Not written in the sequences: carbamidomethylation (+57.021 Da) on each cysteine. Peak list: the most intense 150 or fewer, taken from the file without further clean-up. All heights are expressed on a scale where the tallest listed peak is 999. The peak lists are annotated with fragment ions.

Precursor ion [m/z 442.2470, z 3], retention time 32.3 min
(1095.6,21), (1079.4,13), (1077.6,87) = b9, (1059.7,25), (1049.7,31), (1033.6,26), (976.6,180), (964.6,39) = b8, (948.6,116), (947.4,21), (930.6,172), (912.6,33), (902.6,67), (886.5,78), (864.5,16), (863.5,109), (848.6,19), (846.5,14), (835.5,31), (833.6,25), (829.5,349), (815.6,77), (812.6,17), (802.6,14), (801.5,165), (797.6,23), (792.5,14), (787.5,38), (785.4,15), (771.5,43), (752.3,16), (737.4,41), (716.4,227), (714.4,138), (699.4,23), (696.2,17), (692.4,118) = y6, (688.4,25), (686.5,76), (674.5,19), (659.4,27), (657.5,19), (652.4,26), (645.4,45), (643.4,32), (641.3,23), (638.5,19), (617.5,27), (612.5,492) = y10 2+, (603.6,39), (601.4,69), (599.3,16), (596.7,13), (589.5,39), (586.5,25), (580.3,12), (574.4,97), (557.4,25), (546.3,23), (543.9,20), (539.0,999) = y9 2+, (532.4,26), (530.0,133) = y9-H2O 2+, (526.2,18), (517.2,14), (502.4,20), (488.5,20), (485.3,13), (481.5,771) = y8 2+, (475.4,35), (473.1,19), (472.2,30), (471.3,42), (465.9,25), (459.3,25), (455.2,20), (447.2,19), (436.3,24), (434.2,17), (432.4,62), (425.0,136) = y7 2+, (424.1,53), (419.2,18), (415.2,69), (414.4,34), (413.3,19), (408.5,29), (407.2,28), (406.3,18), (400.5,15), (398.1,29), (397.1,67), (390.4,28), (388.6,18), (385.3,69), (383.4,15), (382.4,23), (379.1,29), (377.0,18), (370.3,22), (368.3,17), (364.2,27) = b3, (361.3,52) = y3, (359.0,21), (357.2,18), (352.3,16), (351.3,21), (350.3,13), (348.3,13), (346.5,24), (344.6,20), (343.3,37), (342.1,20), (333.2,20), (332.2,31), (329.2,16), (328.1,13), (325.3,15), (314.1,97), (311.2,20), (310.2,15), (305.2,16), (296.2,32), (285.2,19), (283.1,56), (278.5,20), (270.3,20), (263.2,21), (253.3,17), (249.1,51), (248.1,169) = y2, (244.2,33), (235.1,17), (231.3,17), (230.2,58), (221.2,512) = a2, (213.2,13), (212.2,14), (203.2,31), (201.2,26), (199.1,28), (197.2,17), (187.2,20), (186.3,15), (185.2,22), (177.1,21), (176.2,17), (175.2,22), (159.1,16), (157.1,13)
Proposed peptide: TFDLRPYALTK, 0.99
Chemical formula: C62H97N15O17
Calculated monoisotopic mass: 1323.7187 Da
Precursor mass error: +0.4 ppm
Intensity explained: 41%
Bond coverage: 7 of 10
Measured neutral mass: 1323.719 Da

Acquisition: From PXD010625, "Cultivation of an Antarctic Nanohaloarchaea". Experimental condition: run type: fraction series; organism: Candidatus Nanohaloarchaeum antarcticus with Halorubrum lacusprofundi (enrichment co-culture); material: cells (whole cell protein extract); extract: SDS-PAGE gel slice, in-gel trypsin digest; fraction: gel slice 95-175 kDa. Enzyme: trypsin. Instrument | Orbitrap Fusion Lumos. Fragment m/z values are accurate only to about 0.5.